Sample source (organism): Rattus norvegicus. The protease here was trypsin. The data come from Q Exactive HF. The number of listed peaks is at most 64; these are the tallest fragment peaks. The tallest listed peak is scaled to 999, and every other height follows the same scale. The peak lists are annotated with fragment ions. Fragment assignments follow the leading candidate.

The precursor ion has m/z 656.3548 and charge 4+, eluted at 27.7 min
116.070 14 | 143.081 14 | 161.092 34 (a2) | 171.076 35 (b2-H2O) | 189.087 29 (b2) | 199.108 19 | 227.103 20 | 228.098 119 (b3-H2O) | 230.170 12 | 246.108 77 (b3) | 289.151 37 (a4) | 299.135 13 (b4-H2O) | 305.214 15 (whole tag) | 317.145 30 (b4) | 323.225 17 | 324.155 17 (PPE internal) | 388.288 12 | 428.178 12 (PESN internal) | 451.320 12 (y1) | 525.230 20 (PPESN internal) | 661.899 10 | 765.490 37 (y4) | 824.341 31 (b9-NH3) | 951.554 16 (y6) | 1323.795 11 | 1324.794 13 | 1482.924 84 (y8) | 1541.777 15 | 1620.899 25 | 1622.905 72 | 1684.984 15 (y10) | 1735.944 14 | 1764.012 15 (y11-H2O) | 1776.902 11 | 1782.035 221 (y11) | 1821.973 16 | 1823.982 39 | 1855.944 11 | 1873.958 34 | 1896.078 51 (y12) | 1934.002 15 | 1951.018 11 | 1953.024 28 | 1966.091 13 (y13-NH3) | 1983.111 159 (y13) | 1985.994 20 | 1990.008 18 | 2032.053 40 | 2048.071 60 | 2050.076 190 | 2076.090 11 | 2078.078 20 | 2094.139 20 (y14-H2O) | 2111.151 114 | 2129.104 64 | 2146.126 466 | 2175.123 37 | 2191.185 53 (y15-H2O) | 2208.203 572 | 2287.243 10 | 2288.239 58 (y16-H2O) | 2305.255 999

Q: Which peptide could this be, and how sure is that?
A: TSGAPPESNPSDVK[+304.2071]GEGTRK[+304.2071], probability 0.99

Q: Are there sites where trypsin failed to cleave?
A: Yes; the enzyme missed 2, after K14 and R19.

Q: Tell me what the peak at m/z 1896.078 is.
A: The m/z 1896.078 peak is y12, meaning the last 12 residues (NPSDVKGEGTRK), charge 1+.

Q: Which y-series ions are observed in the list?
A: y1, y4, y6, y8, y10, y11, y12 and y13.